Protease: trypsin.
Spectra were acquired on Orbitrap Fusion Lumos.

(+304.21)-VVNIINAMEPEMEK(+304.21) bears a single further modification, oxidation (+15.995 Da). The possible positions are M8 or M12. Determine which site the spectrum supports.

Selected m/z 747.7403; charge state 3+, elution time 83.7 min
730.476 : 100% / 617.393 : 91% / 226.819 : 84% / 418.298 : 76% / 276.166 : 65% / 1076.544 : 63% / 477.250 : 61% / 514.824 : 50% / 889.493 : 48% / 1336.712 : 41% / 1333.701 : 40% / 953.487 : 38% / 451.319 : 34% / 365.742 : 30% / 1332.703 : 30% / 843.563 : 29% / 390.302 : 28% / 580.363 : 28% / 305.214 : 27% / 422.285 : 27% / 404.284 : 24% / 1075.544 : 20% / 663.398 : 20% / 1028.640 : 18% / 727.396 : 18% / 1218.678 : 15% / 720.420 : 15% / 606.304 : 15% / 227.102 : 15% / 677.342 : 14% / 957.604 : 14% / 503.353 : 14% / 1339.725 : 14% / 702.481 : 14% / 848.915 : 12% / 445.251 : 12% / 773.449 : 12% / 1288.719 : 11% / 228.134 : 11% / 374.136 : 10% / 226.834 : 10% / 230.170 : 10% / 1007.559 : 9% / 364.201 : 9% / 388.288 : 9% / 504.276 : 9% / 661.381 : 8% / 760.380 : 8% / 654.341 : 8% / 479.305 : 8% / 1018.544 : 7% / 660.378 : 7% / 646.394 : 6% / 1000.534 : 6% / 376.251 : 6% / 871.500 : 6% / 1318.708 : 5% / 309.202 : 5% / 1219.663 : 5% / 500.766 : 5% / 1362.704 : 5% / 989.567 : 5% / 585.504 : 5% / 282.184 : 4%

The peptide is (+304.21)-VVNIINAMEPEM(+15.99)EK(+304.21); the site is M12. Ion(s) y5 2+ at 477.250, y3 at 727.396 and y5 at 953.487: match for M12, no match for M8.

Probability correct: 99%
Assignments:
tag ion	305.214
y3 2+	364.201
PEM(+15.99) internal	374.136
b1	404.284
y5-CH4SO 2+	445.251
y1	451.319
y5 2+	477.250
b2	503.353
y2	580.363
b3	617.393
y3-CH4SO	663.398
a4	702.481
y3	727.396
b4	730.476
b5	843.563
y5-CH4SO	889.493
y5	953.487
b6	957.604
b7	1028.640
b9	1288.719